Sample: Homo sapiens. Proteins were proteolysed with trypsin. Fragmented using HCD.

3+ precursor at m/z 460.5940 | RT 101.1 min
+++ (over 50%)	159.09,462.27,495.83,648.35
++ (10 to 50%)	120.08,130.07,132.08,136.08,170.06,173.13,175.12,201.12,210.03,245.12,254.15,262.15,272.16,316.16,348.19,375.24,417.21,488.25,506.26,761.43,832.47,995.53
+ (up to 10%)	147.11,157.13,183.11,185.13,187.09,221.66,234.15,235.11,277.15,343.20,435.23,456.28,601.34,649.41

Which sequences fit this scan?
LSALYALWSLSR (0.99)

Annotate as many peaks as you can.
136.08: imm. Y
157.13: int AL-CO
159.09: imm. W
173.13: a2
175.12: y1
183.11: b2-H2O
185.13: int AL
201.12: b2
235.11: int YA
245.12: y2-NH3
254.15: b3-H2O
262.15: y2
272.16: b3
277.15: int LY
316.16: y5-NH3++
348.19: int ALY
375.24: y3
435.23: int SALY
462.27: y4
601.34: b6-H2O
648.35: y5
761.43: y6
832.47: y7
995.53: y8

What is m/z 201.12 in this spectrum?
m/z 201.12 is labelled b2, which refers to the first 2 residues (LS), charge 1+.

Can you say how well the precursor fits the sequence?
Expected m/z 460.5942; deviation -0.5 ppm.